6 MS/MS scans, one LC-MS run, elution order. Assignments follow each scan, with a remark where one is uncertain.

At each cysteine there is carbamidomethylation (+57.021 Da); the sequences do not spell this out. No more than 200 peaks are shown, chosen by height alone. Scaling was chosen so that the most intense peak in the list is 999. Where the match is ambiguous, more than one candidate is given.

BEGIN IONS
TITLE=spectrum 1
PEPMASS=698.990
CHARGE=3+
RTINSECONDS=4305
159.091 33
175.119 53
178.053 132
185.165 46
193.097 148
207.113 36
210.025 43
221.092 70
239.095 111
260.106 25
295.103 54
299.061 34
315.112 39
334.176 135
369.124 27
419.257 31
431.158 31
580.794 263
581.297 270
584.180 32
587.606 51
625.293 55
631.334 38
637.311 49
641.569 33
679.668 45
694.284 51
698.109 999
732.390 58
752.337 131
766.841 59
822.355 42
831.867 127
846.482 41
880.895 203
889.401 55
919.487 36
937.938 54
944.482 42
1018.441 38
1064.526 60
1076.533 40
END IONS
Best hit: GYIVEKQEEEHDEWFR isolated at M+1
Confidence: confident, 99%
Calculated mass: 2092.9490 Da
Order taken from the database: G1-Y2, V4-E5, K6-E9, E13-F15
Marked peaks: 159.09 Imm-W | 175.12 y1+ | 193.10 a2+ | 221.09 b2+ | 334.18 b3+ | 431.16 int(DEW) | 625.29 y14+++ | 637.31 y4+ | 694.28 y10-NH3++ | 752.34 y5+ | 766.84 y11++ | 822.36 y12-H2O++ | 880.90 y13++ | 889.40 y6+ | 1018.44 y7+ | 1076.53 b9+

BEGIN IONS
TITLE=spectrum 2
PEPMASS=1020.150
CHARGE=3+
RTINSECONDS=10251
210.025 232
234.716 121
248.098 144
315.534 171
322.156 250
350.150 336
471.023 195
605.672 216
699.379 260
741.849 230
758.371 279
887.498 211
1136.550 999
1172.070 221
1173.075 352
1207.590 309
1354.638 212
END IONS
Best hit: YWFFAAPVAQEAVEEELDVTQEDKSR isolated at M+1
Confidence: tentative, 60%
Competing matches: another sequence or form - tentative, 40%
Marked peaks: 322.16 a2+ | 350.15 b2+ | 1136.55 y20++ | 1172.07 y21++ | 1207.59 y22++

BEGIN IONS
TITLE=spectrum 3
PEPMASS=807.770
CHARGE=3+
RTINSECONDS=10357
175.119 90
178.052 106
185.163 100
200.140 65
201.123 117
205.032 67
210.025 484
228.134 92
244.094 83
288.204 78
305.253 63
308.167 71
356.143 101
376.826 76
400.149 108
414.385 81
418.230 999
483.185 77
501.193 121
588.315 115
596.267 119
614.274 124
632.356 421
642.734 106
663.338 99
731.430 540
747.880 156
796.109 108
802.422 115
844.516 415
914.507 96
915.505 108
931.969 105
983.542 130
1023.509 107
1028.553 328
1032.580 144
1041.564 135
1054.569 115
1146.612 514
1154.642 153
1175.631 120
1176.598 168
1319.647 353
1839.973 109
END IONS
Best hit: MKINNSLLNFVNGMLVTLPSSK isolated at M+1
Confidence: fairly confident, 85%
Competing matches: another sequence or form - doubtful, 15%
Calculated mass: 2419.2967 Da
Order taken from the database: M1-L8, G13-M14, T17-L18, P19-K22
Marked peaks: 200.14 int(IN-CO) | 201.12 int(SL) | 228.13 int(IN) | 308.17 y6-NH3++ | 418.23 y4+ | 588.32 b10++ | 632.36 y6+ | 731.43 y7+ | 844.52 y8+ | 914.51 b8+ | 915.51 b8+ isotope | 1028.55 b9+ | 1032.58 y10+ | 1041.56 b19-H2O++ | 1146.61 y11+ | 1175.63 b10+

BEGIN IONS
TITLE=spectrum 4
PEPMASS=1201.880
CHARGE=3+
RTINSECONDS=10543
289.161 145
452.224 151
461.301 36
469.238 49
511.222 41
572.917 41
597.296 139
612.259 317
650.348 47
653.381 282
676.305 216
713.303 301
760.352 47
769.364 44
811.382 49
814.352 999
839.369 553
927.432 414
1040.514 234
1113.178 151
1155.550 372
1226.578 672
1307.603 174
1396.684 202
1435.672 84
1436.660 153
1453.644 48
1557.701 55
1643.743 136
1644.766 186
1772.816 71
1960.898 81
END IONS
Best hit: FVEHYYPGSNLQTFFESCGIADLITTCYGGR isolated at M+1
Confidence: leaning, 70%
Competing matches: FVEHYYPGSNLQ(+0.98)TFFESCGIADLITTCYGGR - doubtful, 20%
The extra dalton could be deamidation or an isotope peak.
Marked peaks (top candidate): 289.16 y3+ | 452.22 y4+ | 469.24 int(PGSNL) | 597.30 int(PGSNLQ) | 612.26 y5+ | 676.31 b5+ | 713.30 y6+ | 760.35 b13-NH3++ | 814.35 y7+ | 839.37 b6+ | 927.43 y8+ | 1040.51 y9+ | 1155.55 y10+ | 1226.58 y11+ | 1307.60 b11+ | 1396.68 y13+ | 1435.67 b12+ | 1436.66 b25-H2O++ | 1643.74 y15+ | 1772.82 y16+

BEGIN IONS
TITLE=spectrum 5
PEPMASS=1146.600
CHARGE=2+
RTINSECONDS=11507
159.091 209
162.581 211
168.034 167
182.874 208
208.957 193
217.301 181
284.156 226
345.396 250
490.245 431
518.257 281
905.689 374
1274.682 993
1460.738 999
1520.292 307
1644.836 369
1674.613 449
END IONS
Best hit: SLPSVYAIGEPSLLNFLPSMR isolated at M+1
Confidence: tentative, 60%
Competing matches: another sequence or form - tentative, 40%
Marked peaks: 490.25 y4+ | 518.26 int(PSVYA) | 1274.68 y11+ | 1460.74 y13+

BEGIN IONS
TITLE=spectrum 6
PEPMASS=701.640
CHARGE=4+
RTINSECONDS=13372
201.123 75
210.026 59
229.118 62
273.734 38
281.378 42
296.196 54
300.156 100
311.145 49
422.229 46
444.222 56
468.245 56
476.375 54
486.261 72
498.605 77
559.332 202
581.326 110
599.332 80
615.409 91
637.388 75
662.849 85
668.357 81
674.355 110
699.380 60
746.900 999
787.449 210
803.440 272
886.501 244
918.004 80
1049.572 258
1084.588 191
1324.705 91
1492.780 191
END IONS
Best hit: LSLADVSVALDLLPAFQYVLDANARK isolated at M+1
Confidence: fairly confident, 90%
Calculated mass: 2801.5327 Da
Order taken from the database: L1-S2, L3-V6, S7-D11, P14-A15, F16-Q17, A22-K26
Marked peaks: 201.12 b2+ | 229.12 int(LD) | 296.20 b3-H2O+ | 300.16 int(LAD) | 444.22 int(PAFQ) | 559.33 y5+ | 581.33 b6-H2O+ | 599.33 b6+ | 662.85 y11++ | 668.36 b7-H2O+ | 674.36 y6+ | 746.90 y13++ | 787.45 y7+ | 803.44 y14++ | 886.50 y8+ | 1049.57 y9+ | 1084.59 b11+ | 1324.71 y11+ | 1492.78 y13+

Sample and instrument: The sample was prepared from Caenorhabditis elegans. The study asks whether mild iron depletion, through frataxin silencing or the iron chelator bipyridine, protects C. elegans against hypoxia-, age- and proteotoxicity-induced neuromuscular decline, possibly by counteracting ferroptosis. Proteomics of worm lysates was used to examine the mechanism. Conditions of this sample: material: whole worms; extract: tryptic digest of worm lysate. Proteolytic enzyme: trypsin. MS instrument: Q Exactive.